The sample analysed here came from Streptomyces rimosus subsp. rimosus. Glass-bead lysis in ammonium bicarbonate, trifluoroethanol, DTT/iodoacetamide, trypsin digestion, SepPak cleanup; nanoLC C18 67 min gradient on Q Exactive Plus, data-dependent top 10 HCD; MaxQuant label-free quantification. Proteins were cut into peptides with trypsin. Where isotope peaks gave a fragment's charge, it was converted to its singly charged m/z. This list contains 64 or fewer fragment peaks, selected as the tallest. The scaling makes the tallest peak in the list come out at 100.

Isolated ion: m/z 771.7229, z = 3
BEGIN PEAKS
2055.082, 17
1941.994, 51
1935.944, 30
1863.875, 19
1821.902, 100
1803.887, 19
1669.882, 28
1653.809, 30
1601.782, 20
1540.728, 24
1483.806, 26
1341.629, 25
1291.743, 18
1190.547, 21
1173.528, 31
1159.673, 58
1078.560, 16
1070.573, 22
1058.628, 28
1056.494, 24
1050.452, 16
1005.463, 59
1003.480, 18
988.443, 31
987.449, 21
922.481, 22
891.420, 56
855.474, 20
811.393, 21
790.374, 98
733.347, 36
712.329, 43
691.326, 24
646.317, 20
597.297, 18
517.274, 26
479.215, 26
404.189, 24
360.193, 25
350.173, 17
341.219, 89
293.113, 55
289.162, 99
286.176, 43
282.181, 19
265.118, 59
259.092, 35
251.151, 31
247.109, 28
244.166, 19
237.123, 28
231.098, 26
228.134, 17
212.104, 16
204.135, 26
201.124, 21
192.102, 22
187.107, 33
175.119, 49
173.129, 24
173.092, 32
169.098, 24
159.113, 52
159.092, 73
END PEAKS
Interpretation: YTINPAIAQGIDHEVGSVEDGK
Confidence: fairly high
Competing matches: -
Modified residues: none; Monoisotopic mass: 2312.1285 Da; Backbone bonds with an ion: 9 of 21; Neutral mass: 2312.147 Da; Residues the ladder does not order: Y1-T2, P5-A6, A8-Q9, G10-D12, H13-V15, G16-D20, G21-K22
Interpreted peaks: 1821.902 y18; 265.118 b2; 187.107 y2-NH3; 1653.809 y16; 1935.944 y19; 237.123 a2; 247.109 b2-H2O; 204.135 y2; 1341.629 y13; 360.193 b3-H2O; 691.326 y7; 1540.728 y15; 1056.494 y10; 1803.887 y18-H2O; 282.181 internal PAI